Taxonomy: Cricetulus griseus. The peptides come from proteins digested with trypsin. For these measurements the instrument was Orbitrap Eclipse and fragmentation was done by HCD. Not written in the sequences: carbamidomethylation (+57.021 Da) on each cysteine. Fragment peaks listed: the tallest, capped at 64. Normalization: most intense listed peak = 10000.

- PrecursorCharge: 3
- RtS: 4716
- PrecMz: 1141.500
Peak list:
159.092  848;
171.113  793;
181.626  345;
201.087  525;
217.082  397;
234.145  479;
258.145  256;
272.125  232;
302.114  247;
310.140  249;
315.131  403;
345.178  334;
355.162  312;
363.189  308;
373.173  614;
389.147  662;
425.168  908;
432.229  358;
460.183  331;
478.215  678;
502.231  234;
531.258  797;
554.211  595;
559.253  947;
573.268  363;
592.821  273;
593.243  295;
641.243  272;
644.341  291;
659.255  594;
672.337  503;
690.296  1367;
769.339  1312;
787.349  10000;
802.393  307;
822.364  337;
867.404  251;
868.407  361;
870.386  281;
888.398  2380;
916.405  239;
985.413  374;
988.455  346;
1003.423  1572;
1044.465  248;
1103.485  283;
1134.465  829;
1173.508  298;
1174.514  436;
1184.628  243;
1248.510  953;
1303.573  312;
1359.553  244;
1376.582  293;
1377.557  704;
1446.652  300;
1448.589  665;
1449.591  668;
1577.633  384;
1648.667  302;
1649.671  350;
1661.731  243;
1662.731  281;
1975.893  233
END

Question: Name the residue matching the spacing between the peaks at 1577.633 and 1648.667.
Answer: Subtraction gives 71.034, which matches the residue mass of alanine (A) (71.037).

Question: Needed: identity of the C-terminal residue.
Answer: K (lysine).

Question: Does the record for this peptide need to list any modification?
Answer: No reportable modification.

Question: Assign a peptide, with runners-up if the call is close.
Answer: AVSDWIDEQEKGSSELAEAENMDTPPDDESK
P(correct): 0.99

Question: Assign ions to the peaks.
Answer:
imm(W) 159.092
b2 171.113
internal-AE 201.087
internal-SE 217.082
y2 234.145
b3 258.145
internal-AEA 272.125
internal-DW 302.114
internal-PPD 310.140
internal-AEN 315.131
y3-H2O 345.178
b4-H2O 355.162
y3 363.189
b4 373.173
internal-SDW 389.147
internal-PPDD 425.168
y4 478.215
internal-SDWI 502.231
a5 531.258
internal-PPDDE 554.211
b5 559.253
y5 593.243
internal-PPDDES 641.243
a6 644.341
b6 672.337
y6 690.296
b15-H2O++ 822.364
y8-H2O 870.386
y8 888.398
b8 916.405
y9-H2O 985.413
y9 1003.423
b9 1044.465
y10 1134.465
b10 1173.508
y11 1248.510
y12 1377.557
y13 1448.589
y13 isotope 1449.591
y14 1577.633
y15 1648.667
y15 isotope 1649.671
b15 1661.731
b15 isotope 1662.731

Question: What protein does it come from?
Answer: Interleukin enhancer-binding factor 3 isoform X1 (Ilf3, A0A9J7FV24), residues 62 to 92; the same sequence is also encoded elsewhere (other genes: 1).